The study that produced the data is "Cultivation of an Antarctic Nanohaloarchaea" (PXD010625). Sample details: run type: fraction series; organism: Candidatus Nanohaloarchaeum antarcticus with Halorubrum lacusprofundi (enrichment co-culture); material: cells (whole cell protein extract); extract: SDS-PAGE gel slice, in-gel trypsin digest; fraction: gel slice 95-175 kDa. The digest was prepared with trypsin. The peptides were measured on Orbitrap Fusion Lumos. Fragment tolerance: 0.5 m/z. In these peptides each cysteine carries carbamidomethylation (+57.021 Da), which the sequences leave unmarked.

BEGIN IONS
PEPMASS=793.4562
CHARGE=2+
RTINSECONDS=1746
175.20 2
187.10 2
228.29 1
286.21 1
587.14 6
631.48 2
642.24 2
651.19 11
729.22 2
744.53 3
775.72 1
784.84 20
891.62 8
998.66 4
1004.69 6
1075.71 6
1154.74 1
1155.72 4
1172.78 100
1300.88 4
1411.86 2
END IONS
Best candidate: EGVKPALFINKVDR
How sure: very high, 99%
Modifications: none
Chemical formula: C72H120N20O20
Calculated mass: 1584.8988 Da
Precursor mass error: -0.6 ppm
Matched intensity: 95%
Backbone bonds with an ion: 10 of 13
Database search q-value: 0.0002
Order not shown by the fragments: N10-D13
Ion assignments: y1 = 175.20, y5 = 631.48, y6 = 744.53, y7 = 891.62, y8 = 1004.69, y9 = 1075.71, y10 = 1172.78, y10(2+) = 587.14, y11 = 1300.88, y11(2+) = 651.19, y13(2+) = 729.22, b2 = 187.10, b3 = 286.21, b13 = 1411.86, y10-18 = 1154.74, y10-17 = 1155.72, parent-18(2+) = 784.84